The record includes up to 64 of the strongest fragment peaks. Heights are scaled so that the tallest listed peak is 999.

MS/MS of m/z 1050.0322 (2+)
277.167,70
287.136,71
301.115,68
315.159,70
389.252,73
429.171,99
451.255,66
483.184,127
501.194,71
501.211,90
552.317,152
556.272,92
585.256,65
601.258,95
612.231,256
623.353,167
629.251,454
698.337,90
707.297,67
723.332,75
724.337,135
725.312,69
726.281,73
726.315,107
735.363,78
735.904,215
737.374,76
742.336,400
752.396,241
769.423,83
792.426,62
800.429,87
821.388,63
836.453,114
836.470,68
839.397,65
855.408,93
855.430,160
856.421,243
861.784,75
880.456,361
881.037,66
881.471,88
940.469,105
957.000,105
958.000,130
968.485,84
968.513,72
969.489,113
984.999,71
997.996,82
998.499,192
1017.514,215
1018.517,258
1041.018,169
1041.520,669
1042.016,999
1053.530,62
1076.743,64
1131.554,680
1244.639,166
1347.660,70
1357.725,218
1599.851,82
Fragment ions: y3 +LTR = 389.252 | y4 +Y = 552.317 | y5 +A = 623.353 | y6 +E = 752.396 | y7 +Q = 880.456 | y8 +H = 1017.514 | y9 +N = 1131.554 | y10 +L = 1244.639 | y11 +L = 1357.725 | y12++ +I = 735.904 | y13 +E = 1599.851 | y13++ = 800.429 | y16++ +NQA = 957.000 | b3 +DAN = 301.115 | b4 +Q = 429.171 | b6 +AE = 629.251 | b7 +I = 742.336 | b8 +L = 855.430 | b9 +L = 968.513 | b12 +NHQ = 1347.660 | y6-NH3 = 735.363 | b5-NH3 = 483.184 | b6-NH3 = 612.231 | b7-H2O = 724.337 | b7-NH3 = 725.312 | a6 = 601.258 | prec-H2O++ = 1041.018 | prec-NH3++ = 1041.520 | y8 13C = 1018.517 | prec-NH3++ 13C = 1042.016
Possible sequences:
1) DANQAEILLNHQEAYLTR, 99%
Mods: none; Molecular formula: C90H143N27O31; Precursor mass error: +2.6 ppm; Explained intensity: 70%; Bonds covered: 14 of 17; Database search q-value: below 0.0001

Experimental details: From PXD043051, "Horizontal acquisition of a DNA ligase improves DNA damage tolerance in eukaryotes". The origin of the sample is Adineta vaga. Sample details: material: whole animal soluble protein extract. Proteins were digested with trypsin. MS/MS acquired on timsTOF Pro.